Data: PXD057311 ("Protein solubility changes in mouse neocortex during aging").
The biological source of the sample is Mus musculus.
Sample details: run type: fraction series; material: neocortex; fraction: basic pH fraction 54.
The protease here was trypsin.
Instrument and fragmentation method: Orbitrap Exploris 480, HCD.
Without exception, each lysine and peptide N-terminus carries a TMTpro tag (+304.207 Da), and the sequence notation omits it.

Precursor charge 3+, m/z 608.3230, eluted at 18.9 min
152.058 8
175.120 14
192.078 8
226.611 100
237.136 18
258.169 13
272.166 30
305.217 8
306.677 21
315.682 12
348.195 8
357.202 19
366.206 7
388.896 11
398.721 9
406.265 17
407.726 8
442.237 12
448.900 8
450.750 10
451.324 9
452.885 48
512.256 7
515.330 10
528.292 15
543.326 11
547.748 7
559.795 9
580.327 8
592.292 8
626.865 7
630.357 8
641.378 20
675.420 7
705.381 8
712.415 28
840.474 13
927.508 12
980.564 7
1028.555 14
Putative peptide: THSTTSQAINVGM[Oxidation]R
Conf.: 0.99
Could also be: nothing close
PTMs: oxidation on M13 | Calculated monoisotopic mass: 1821.9328 Da | Precursor mass error: +7.9 ppm | Explained intensity: 49% | Backbone bonds with an ion: 7 of 13 | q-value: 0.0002
Labelled peaks:
272.166,b_2++
712.415,y_7-CH4SO
306.677,b_3-H2O++
641.378,y_6-CH4SO
357.202,b_4-H2O++
406.265,b_1
528.292,y_5-CH4SO
1028.555,y_10-CH4SO
175.120,y_1
840.474,y_8-CH4SO
927.508,y_9-CH4SO
315.682,b_3++
543.326,b_2
515.330,a_2
559.795,b_8++
592.292,y_5
705.381,y_6
630.357,b_3
407.726,b_5-H2O++
305.217,whole tag
366.206,b_4++